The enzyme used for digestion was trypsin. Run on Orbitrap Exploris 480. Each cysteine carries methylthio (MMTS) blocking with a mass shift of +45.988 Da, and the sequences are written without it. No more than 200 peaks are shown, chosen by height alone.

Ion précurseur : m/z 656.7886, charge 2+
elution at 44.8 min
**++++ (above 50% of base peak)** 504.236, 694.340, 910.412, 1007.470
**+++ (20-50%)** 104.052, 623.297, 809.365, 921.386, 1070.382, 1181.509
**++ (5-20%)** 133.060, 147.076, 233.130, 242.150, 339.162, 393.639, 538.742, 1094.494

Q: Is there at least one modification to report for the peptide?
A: No, nothing to report.

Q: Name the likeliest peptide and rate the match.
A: MSSPTDASVICR - confident

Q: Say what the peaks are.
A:
* 1007.470 = y9
* 910.412 = y8
* 694.340 = y6
* 504.236 = y9++
* 809.365 = y7
* 1181.509 = y11
* 623.297 = y5
* 104.052 = imm M
* 1094.494 = y10
* 339.162 = y6-NH3++
* 538.742 = y10-H2O++

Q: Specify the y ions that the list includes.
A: y5, y6, y7, y8, y9, y10 and y11.

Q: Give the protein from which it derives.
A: Sushi domain-containing protein 2 (SUSD2, Q9UGT4), residues 85 to 96.

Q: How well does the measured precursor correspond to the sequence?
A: Compared with the calculated m/z (656.7883), the error amounts to +0.4 ppm.